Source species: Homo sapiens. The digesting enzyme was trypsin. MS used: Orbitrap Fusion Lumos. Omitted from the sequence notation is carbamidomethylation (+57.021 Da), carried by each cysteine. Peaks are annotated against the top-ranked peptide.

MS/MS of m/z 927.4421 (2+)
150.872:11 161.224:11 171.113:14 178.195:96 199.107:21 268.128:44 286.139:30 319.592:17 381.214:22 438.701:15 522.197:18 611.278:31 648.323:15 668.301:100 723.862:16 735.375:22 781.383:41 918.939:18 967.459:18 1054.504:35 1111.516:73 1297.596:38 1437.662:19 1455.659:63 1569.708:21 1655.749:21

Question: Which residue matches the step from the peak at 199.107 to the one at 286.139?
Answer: The gap amounts to 87.032; the matching residue is serine (S) at residue mass 87.032.

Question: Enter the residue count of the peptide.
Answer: 17 residues in total.

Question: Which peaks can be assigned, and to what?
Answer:
- y6, 668.301
- y10, 1111.516
- y13, 1455.659
- b3-H2O, 268.128
- y7, 781.383
- y11, 1297.596
- y9, 1054.504
- y5, 611.278
- b3, 286.139
- b4-H2O, 381.214
- b2, 199.107
- p-NH3 2+, 918.939
- y8, 967.459
- a2, 171.113

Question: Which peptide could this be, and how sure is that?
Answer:
  PTSLGTWGSWIGPDHDK, 0.99

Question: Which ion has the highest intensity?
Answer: Assignment for m/z 668.301: y6, i.e. the last 6 residues (GPDHDK), charge 1+.